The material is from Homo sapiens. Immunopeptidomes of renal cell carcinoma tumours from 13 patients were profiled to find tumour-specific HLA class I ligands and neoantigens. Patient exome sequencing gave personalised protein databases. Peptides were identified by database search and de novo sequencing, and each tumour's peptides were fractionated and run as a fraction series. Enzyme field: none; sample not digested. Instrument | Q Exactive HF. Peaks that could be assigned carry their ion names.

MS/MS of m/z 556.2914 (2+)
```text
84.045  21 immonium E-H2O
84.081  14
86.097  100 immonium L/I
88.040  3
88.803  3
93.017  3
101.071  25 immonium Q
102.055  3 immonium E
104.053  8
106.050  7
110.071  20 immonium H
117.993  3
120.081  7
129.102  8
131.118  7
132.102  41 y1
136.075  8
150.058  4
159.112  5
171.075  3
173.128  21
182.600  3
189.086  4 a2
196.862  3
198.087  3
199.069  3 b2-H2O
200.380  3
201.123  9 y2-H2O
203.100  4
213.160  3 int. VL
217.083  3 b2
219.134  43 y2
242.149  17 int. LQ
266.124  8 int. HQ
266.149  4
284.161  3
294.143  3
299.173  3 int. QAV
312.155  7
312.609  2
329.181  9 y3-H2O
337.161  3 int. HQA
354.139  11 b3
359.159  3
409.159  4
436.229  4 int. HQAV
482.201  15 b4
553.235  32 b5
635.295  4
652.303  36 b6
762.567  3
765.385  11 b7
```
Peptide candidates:
#1 SEHQAVLQSL | 99%
Modified residues: none
Chemical formula: C47H78N14O17
Intensity explained: 74%
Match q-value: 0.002
From protein: Kinesin light chain 4 (KLC4, Q9NSK0)
Organism: Homo sapiens
Observed mass: 1110.568 Da